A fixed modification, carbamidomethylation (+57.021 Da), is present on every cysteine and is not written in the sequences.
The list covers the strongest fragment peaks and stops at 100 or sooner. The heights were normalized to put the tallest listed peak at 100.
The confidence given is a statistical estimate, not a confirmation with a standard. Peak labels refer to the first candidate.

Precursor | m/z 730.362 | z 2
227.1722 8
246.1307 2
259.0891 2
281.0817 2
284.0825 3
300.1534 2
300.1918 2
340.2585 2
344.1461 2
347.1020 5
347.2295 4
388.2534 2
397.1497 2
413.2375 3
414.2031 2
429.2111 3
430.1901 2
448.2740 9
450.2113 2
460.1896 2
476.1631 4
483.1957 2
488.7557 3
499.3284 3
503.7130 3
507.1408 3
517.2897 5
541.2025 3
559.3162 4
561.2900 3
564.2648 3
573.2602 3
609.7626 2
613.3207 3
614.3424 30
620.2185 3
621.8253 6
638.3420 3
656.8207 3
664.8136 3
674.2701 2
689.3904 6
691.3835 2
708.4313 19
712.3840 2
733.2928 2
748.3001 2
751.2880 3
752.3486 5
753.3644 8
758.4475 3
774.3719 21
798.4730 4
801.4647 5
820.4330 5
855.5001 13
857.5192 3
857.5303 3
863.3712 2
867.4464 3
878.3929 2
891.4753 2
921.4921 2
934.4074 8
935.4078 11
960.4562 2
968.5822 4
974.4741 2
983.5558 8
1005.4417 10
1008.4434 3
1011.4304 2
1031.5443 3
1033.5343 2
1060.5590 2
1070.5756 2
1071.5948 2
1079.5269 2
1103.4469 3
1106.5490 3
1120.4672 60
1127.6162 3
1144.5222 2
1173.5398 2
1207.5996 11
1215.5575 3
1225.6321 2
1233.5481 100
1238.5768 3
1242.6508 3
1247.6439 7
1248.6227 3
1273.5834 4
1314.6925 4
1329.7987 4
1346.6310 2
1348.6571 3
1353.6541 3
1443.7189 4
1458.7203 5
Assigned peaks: 517.2897 y4, 614.3424 y5 +P, 774.3719 y6 +C, 934.4074 y7 +C, 1005.4417 y8 +A, 1120.4672 y9 +N(+0.98), 1233.5481 y10 +L, 1346.6310 y11 +L, 227.1722 b2 +IL, 340.2585 b3 +L, 1103.4469 y9-NH3, 300.1534 LN(+0.98)A internal, 347.1020 N(+0.98)AC internal, 413.2375 LLN(+0.98)A internal, 460.1896 LN(+0.98)AC internal
ID: ILLN(+0.98)ACCPGWVR
Confidence: high, 99%
Molecular formula: C64H102N18O17S2
Theoretical neutral mass: 1458.7112 Da
Protein: Carbonyl reductase [NADPH] 1 (CBR1, P16152)
Location: 221-232
Taxon: Homo sapiens
Observed mass: 1458.709 Da

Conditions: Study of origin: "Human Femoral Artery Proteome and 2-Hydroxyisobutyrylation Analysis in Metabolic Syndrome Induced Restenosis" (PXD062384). This one is from Homo sapiens. Protein digestion was performed with trypsin. Instrument: timsTOF Pro. Fragment m/z values are singly charged equivalents where a charge could be assigned, and as recorded otherwise.